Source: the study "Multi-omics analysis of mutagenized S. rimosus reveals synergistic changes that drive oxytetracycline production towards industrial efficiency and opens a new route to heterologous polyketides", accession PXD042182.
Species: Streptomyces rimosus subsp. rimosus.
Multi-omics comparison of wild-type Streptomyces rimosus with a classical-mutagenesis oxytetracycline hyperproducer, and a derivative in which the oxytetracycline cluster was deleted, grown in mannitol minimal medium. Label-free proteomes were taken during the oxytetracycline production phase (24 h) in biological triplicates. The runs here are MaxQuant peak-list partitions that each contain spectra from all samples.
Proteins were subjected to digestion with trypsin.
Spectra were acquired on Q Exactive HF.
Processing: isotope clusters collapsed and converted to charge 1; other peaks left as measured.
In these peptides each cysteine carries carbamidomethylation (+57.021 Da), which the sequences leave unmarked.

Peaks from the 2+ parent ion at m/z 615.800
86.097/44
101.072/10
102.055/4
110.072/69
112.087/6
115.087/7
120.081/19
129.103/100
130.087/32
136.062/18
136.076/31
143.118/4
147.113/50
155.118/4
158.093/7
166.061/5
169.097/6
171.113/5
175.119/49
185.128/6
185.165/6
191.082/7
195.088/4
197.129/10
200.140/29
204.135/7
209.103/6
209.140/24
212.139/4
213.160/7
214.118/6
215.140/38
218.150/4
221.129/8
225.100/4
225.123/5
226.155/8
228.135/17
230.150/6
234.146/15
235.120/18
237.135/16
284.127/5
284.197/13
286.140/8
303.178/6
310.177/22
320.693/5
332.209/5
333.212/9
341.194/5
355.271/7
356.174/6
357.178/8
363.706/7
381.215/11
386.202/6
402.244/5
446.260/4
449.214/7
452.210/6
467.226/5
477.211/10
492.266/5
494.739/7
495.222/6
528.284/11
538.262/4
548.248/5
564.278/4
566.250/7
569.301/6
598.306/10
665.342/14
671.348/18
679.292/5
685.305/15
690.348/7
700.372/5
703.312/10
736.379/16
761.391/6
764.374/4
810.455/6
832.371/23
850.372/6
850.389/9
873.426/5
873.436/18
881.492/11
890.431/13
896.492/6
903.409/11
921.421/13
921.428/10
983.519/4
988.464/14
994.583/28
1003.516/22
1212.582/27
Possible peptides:
1. EIDHAHFAYK, firm
Modified residues: none; Chemical formula: C57H79N15O16; Calculated mass: 1229.5829 Da; Share of listed intensity explained: 50%; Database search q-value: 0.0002; Protein: Exodeoxyribonuclease III (xthA, A0ABY3YW54); Neutral mass: 1229.585 Da; Order taken from the database: E1-I2
Assigned peaks: {"86.10": "Imm-L/I", "102.06": "a1", "110.07": "Imm-H", "120.08": "Imm-F", "129.10": "y1-18", "130.09": "y1-17", "136.08": "Imm-Y", "147.11": "y1", "209.10": "int. HA", "215.14": "a2", "225.12": "b2-18", "310.18": "y2", "356.17": "int. AHF", "381.22": "y3", "452.21": "b8-18^2+", "467.23": "a4", "477.21": "b4-18", "494.74": "y8^2+", "495.22": "b4", "528.28": "y4", "538.26": "a5", "548.25": "b5-18", "566.25": "b5", "665.34": "y5", "685.31": "b6-18", "703.31": "b6", "736.38": "y6", "832.37": "b7-18", "850.39": "b7", "873.44": "y7", "903.41": "b8-18", "921.42": "b8", "988.46": "y8"}